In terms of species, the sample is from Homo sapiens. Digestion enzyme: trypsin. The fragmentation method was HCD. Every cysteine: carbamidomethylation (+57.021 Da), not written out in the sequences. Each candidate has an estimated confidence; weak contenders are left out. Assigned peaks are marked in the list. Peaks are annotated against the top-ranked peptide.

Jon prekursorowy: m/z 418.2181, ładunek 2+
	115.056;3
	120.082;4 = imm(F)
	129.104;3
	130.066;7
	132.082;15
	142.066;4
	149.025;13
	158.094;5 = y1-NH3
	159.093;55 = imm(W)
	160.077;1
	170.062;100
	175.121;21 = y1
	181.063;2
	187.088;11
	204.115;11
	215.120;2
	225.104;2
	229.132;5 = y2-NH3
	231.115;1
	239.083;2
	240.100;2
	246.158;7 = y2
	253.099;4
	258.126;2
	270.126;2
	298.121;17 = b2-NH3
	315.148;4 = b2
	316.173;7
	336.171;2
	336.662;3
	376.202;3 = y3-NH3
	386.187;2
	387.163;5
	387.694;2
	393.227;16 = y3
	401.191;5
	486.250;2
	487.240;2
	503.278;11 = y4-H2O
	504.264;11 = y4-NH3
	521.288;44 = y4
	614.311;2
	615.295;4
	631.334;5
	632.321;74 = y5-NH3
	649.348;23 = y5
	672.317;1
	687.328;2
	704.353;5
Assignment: WQQFAR - 0.99
Modifications: none | Bonds covered: 5 of 5 | Protein match: Ribosome biogenesis regulatory protein homolog (RRS1, Q15050) | Protein positions: 114-119 | Organism: Homo sapiens | Order not shown by the fragments: none